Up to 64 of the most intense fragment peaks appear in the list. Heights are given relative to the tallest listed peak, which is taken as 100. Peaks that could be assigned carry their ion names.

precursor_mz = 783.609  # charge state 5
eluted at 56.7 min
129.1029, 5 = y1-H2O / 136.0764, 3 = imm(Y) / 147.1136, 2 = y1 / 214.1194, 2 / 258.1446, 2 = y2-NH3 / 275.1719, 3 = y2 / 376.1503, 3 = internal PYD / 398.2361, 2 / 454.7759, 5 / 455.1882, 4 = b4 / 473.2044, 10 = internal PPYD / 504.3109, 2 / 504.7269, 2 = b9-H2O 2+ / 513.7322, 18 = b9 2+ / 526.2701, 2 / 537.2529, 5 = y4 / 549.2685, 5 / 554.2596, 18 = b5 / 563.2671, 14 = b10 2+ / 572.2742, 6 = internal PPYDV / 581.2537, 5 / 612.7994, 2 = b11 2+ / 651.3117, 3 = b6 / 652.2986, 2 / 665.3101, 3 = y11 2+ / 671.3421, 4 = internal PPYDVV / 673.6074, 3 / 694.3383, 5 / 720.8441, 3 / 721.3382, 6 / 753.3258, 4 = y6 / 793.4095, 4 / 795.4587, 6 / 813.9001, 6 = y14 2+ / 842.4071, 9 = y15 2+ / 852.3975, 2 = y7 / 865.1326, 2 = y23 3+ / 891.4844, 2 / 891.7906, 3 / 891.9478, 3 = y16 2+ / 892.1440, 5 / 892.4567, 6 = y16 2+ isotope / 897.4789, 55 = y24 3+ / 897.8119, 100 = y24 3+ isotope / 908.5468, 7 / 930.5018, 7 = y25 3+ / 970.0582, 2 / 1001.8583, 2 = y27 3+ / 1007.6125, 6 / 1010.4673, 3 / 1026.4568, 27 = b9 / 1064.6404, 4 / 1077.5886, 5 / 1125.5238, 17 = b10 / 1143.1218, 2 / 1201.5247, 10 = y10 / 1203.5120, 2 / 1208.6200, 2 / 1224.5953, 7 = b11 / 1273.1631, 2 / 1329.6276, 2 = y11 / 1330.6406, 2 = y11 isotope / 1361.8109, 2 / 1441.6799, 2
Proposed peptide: STEHVPPYDVVPSMRPIILVGPSLKGYEVTDMMQK (99%)
Modifications: none
Backbone bonds with an ion: 18 of 34
Protein's organism: Homo sapiens
Neutral mass: 3913.009 Da
Order not shown by the fragments: S1-H4, P7-Y8, S13-L19, P22-L24, G26-E28, T30-D31

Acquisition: Sample species: Homo sapiens. The proteins had been digested by trypsin. For these spectra the fragmentation method was HCD.